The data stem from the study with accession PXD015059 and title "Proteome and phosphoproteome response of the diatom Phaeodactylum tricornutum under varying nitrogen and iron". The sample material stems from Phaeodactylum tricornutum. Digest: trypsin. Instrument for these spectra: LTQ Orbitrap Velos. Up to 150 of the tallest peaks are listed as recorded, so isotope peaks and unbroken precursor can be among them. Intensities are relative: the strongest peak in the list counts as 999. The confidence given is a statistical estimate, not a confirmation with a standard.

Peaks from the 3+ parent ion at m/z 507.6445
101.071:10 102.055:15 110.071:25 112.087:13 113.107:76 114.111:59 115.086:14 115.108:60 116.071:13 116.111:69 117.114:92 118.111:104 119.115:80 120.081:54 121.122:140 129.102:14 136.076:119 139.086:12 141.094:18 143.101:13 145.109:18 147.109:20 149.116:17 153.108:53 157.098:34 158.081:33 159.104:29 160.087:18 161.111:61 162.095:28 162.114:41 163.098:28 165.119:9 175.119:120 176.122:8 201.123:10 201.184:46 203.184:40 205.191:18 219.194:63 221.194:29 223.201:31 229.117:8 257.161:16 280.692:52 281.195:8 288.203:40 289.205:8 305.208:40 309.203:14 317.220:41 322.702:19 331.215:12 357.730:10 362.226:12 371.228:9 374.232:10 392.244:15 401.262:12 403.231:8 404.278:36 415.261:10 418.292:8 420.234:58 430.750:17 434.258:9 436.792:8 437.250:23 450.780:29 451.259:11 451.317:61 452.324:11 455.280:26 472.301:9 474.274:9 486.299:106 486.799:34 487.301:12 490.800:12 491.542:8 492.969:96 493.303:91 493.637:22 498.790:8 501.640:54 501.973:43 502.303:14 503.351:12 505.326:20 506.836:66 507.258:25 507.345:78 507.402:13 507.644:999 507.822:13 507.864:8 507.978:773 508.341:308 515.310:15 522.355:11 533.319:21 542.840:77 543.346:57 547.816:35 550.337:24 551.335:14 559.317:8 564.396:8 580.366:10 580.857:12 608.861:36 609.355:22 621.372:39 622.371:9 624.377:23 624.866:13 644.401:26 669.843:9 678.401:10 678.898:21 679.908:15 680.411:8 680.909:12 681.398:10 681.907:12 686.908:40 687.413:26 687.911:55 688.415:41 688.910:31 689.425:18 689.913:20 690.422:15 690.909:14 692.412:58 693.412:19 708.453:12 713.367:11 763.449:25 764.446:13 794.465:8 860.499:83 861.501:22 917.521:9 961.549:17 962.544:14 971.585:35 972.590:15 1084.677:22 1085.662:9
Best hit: (+304.21)-VRTPAAAIYVR, 0.99
PTMs: an iTRAQ 8-plex tag on the N-terminus | Molecular formula: C62[13C]7H117N20[15N]O17 | Mass error: -1.6 ppm | Backbone bonds with an ion: 10 of 10 | Neutral mass: 1519.912 Da
Explained peaks: 112.09 -> Imm-R-NH3 | 113.11 -> tag reporter | 114.11 -> tag reporter | 115.11 -> tag reporter | 116.11 -> tag reporter | 117.11 -> tag reporter | 118.11 -> tag reporter | 119.12 -> tag reporter | 121.12 -> tag reporter | 136.08 -> Imm-Y | 175.12 -> y1 | 176.12 -> y1 iso1 | 257.16 -> y2-NH3 | 280.69 -> b2^2 | 281.20 -> b2^2 iso1 | 322.70 -> b3-NH3^2 | 331.22 -> b3^2 | 371.23 -> b4-NH3^2 | 404.28 -> b1 | 415.26 -> b5^2 | 430.75 -> y8^2 | 437.25 -> y3 | 450.78 -> b6^2 | 486.30 -> b7^2 | 486.80 -> b7^2 iso1 | 487.30 -> b7^2 iso2 | 501.64 -> parent-H2O^3 | 501.97 -> parent-H2O^3 iso1 | 502.30 -> parent-H2O^3 iso2 | 507.64 -> parent^3 | 507.98 -> parent^3 iso1 | 542.84 -> b8^2 | 543.35 -> b8^2 iso1 | 550.34 -> y4 | 551.34 -> y4 iso1 | 559.32 -> y10^2 | 621.37 -> y5 | 622.37 -> y5 iso1 | 624.38 -> b9^2 | 644.40 -> b3-NH3 | 692.41 -> y6 | 693.41 -> y6 iso1 | 763.45 -> y7 | 764.45 -> y7 iso1 | 860.50 -> y8 | 861.50 -> y8 iso1 | 961.55 -> y9 | 962.54 -> y9 iso1 | 971.59 -> b7 | 972.59 -> b7 iso1 | 1084.68 -> b8